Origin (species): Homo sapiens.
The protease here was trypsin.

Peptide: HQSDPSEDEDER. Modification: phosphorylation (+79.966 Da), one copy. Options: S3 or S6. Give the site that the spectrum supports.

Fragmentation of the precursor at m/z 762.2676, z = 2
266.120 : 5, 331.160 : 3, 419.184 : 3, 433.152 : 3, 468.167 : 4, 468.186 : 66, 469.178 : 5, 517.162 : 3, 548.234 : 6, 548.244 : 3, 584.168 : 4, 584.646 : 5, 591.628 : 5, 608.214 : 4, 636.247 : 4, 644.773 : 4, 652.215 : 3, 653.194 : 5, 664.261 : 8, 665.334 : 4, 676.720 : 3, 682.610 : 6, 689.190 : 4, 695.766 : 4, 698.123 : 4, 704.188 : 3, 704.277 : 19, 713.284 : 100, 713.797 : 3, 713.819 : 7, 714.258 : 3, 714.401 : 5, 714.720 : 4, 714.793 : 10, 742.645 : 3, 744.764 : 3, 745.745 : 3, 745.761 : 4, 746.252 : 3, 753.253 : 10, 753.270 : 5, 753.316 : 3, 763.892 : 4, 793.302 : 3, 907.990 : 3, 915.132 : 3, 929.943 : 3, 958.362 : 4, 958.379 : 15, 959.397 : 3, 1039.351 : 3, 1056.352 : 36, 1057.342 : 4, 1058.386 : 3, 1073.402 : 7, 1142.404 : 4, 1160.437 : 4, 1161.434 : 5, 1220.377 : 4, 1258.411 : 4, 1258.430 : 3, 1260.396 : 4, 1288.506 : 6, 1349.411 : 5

A fit to b4 at 468.186 and y8 at 1056.352 is obtained with S6 and not with S3. HQSDPS[Phospho]EDEDER, modified at S6.

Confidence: 0.99
Peak assignments: y3 (419.184), y4 (548.234), y8 (1056.352), y10 (1258.411), b2 (266.120), b4 (468.186), b10 (1220.377), b11 (1349.411), y8-H3PO4 (958.379), y9-H3PO4 (1073.402), y10-H3PO4 (1160.437), y11-H3PO4 (1288.506), precursor-H3PO4^2+ (713.284), precursor-H2O^2+ (753.270), y10-H3PO4 isotope (1161.434)